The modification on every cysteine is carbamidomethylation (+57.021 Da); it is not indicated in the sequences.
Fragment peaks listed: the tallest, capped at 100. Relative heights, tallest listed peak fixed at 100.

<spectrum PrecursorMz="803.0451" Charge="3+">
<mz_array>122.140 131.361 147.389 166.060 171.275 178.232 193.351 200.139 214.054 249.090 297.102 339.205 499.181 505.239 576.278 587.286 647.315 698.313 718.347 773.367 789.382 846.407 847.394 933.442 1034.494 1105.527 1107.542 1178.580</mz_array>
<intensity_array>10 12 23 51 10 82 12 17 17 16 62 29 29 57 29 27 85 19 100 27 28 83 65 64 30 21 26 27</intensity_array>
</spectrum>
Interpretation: TM[Oxidation]PLQWALDTEATSGAAAAGGESR, confident
Modified residues: oxidation on M2
Formula: C100H159N29O38S
Theoretical neutral mass: 2406.1122 Da
Error: +0.5 ppm
Share of listed intensity explained: 56%
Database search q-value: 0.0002
Protein match: PH and SEC7 domain-containing protein 1 (LOC113500805, A0A7E5WA32)
Residues: 716-739
Observed mass: 2406.113 Da
Peak annotations: 505.239 is y5 | 576.278 is y6 | 647.315 is y7 | 718.347 is y8 | 789.382 is y9 | 846.407 is y10 | 933.442 is y11 | 1034.494 is y12 | 1105.527 is y13 | 249.090 is b2 | 587.286 is b5 | 773.367 is b6 | 339.205 is PLQ internal

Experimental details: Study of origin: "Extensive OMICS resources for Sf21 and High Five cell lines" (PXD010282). The study covers Spodoptera frugiperda and Trichoplusia ni. Recorded for this sample: strain: High Five; material: cells; extract: tryptic peptides, high pH reversed-phase prefractionated; method: MaxQuant Andromeda peak list, HCD FTMS. The peptides result from digestion with trypsin. The software merged each recognised isotope cluster into one peak at charge 1.